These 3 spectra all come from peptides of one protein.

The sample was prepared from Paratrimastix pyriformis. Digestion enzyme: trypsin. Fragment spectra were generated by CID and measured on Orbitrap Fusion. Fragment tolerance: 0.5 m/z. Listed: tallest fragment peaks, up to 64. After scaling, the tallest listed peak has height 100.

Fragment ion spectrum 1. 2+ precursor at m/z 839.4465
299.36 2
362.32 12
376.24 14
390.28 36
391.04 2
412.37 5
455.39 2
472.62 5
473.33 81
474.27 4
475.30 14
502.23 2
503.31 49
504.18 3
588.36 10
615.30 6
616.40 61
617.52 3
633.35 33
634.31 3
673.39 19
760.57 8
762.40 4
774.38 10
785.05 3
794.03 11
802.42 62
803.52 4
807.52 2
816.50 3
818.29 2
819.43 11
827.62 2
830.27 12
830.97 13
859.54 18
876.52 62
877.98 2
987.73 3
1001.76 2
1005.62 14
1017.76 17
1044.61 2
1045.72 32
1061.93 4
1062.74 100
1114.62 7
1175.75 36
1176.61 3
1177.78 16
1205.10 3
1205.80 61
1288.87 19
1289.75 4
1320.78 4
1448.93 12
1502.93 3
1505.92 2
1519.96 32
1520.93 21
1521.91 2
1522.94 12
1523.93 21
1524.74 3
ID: [+229.1629]-C[+57.0215]LIGEGWC[+57.0215]PK[+229.1629] 99%
Labelled peaks: y1 at 376.24, y2 at 473.33, y3 at 633.35, y4 at 819.43, y5 at 876.52, y6 at 1005.62, y7 at 1062.74, y8 at 1175.75, y9 at 1288.87, b1 at 390.28, b2 at 503.31, b3 at 616.40, b4 at 673.39, b5 at 802.42, b6 at 859.54, b7 at 1045.72, b8 at 1205.80, y2-18 at 455.39, y3-18 at 615.30, y6-18 at 987.73, y7-18 at 1044.61, a1 at 362.32, a2 at 475.30, a3 or y8^2 at 588.36, precursor-18^2 at 830.27, y2 M+1 at 474.27, b2 M+1 at 504.18, b3 M+1 at 617.52, y3 M+1 at 634.31, b5 M+1 at 803.52, y8 M+1 at 1176.61, y9 M+1 at 1289.75

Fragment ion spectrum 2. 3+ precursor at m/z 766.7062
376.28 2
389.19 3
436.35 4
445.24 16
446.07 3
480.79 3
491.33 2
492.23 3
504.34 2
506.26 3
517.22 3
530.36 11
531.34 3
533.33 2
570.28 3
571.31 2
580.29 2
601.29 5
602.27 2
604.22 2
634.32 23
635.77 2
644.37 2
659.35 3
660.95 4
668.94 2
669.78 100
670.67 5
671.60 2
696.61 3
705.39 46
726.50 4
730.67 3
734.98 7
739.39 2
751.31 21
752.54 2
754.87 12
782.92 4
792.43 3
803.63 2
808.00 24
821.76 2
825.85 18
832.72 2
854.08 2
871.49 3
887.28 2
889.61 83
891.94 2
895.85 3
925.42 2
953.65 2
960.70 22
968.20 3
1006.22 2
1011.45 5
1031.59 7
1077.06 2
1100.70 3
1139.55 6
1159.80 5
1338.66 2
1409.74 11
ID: [+229.1629]-GGEMM[+15.9949]PYQQAAPGTTSSALR 85% or [+229.1629]-GGEM[+15.9949]MPYQQAAPGTTSSALR 15%
The peaks do not settle the modification site.
Labelled peaks (best match): y5 at 533.33, y6 at 634.32, y8 at 792.43, y9 at 889.61, y10 at 960.70, y10^2 at 480.79, y11 at 1031.59, y12 at 1159.80, y12^2 at 580.29, y13^2 at 644.37, b4 at 604.22, b5 at 751.31, b7 at 1011.45, b8 at 1139.55, b10 at 1338.66, b10^2 at 669.78, b11 at 1409.74, b11^2 at 705.39, y9-18 at 871.49, a3 or y9^2 at 445.24

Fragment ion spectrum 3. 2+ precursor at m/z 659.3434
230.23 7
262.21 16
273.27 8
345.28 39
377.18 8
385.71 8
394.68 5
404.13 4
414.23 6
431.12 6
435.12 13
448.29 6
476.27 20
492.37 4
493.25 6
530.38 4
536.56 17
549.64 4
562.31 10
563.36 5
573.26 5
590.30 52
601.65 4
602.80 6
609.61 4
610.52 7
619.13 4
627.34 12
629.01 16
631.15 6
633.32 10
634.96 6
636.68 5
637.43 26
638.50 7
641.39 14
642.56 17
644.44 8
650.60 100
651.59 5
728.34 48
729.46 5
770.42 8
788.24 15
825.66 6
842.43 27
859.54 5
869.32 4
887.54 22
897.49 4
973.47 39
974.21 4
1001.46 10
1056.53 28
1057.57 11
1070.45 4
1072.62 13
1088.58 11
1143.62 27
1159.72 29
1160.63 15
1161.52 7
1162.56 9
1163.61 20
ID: [+229.1629]-DMNPTVNAAR 99%
Labelled peaks: y4 at 431.12, y5 at 530.38, y7 at 728.34, y8 at 842.43, y9 at 973.47, b1 at 345.28, b2 at 476.27, b3 at 590.30, b5 at 788.24, b6 at 887.54, b7 at 1001.46, b8 at 1072.62, b9 at 1143.62, y4-17 at 414.23, b3-17 at 573.26, b5-18 at 770.42, b6-18 at 869.32, a2 at 448.29, a3 at 562.31, a6 at 859.54, precursor-18^2 at 650.60, y7 M+1 at 729.46

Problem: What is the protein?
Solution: V-type proton ATPase subunit a (PAPYR_10425, A0ABQ8U8U1).

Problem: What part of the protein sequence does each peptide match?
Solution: DMNPTVNAAR (47-56), GGEMMPYQQAAPGTTSSALR (164-183), CLIGEGWCPK (334-343).

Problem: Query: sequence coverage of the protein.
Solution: Coverage = 40/804 residues = 5%.